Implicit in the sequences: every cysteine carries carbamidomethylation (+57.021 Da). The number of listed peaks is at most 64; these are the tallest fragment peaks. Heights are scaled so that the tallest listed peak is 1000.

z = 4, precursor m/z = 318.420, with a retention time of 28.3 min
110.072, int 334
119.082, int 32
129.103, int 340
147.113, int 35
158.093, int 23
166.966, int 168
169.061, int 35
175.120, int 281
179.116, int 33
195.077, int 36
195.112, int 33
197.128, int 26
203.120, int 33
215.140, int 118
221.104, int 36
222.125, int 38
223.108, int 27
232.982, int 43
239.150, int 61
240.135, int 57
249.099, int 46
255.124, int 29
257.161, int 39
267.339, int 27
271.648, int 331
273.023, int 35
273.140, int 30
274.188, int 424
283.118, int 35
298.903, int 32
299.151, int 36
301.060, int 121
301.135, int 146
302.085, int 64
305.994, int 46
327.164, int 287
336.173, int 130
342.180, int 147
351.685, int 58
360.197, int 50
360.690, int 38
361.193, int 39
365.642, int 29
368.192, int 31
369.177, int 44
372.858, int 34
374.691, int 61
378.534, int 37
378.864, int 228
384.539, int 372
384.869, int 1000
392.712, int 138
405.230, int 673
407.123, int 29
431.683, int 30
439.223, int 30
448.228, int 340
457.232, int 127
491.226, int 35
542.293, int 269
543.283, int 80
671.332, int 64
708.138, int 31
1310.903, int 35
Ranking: {"TQKELEHMVR": "99%"}
PTMs: none | Bonds covered: 7 of 9 | Source protein: D-aminoacyl-tRNA deacylase 1 (DTD1, Q8TEA8) | Protein positions: 38-47
Interpreted peaks:
175.12  y1
274.19  y2
405.23  y3
203.12  y3++
542.29  y4
271.65  y4++
671.33  y5
336.17  y5++
392.71  y6++
457.23  y7++
158.09  y1-NH3
257.16  y2-NH3
327.16  y5-H2O++
448.23  y7-H2O++
110.07  imm H

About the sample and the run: Organism of origin: Homo sapiens. For these spectra the fragmentation method was HCD.